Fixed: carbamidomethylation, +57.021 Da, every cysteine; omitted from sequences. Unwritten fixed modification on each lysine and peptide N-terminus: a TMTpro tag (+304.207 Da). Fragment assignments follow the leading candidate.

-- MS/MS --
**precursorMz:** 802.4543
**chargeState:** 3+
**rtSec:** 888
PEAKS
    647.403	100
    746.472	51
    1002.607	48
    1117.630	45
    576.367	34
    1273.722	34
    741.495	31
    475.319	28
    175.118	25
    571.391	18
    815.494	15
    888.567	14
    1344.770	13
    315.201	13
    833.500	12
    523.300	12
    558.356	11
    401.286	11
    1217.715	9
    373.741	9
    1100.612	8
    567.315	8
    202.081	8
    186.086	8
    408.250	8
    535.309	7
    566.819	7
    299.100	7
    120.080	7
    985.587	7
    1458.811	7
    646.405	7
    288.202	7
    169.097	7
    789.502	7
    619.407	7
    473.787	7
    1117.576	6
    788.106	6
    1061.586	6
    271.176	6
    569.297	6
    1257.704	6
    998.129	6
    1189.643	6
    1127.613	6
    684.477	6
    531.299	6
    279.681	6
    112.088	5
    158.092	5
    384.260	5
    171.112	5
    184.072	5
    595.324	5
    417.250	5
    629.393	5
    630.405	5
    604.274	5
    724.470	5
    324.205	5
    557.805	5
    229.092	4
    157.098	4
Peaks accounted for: 175.118 -> y1+; 288.202 -> y2+; 401.286 -> y3+; 571.391 -> y5+; 684.477 -> y6+; 741.495 -> y7+; 888.567 -> y8+; 1002.607 -> y9+; 1117.630 -> y10+; 1273.722 -> y12+; 1344.770 -> y13+; 1458.811 -> y14+; 475.319 -> b2+; 576.367 -> b3+; 647.403 -> b4+; 746.472 -> b5+; 833.500 -> b6+; 1061.586 -> b8+; 1189.643 -> b10+; 158.092 -> y1-NH3+; 271.176 -> y2-NH3+; 384.260 -> y3-NH3+; 724.470 -> y7-NH3+; 985.587 -> y9-NH3+; 1100.612 -> y10-NH3+; 558.356 -> b3-H2O+; 629.393 -> b4-H2O+; 815.494 -> b6-H2O+; 619.407 -> a4+; 157.098 -> internal GV; 171.112 -> internal AV; 184.072 -> internal SN-H2O; 186.086 -> internal NA; 202.081 -> internal SN; 229.092 -> internal NN; 112.088 -> imm. R-NH3; 120.080 -> imm. F
Best match: GLTAVSNNAGVDNFGLGLLLR (very high)
Modified residues: only the fixed ones | Intensity explained: 77% | Backbone bonds with an ion: 18 of 20 | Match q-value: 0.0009 | Protein match: Succinyl-CoA:3-ketoacid coenzyme A transferase 1, mitochondrial (OXCT1, P55809) | Taxon: Homo sapiens | Neutral mass: 2404.341 Da

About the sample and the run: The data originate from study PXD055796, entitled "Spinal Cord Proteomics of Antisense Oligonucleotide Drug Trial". In terms of species, the sample is from Homo sapiens. The peptides result from digestion with trypsin. Instrument used: Orbitrap Astral. Fragmentation used: HCD.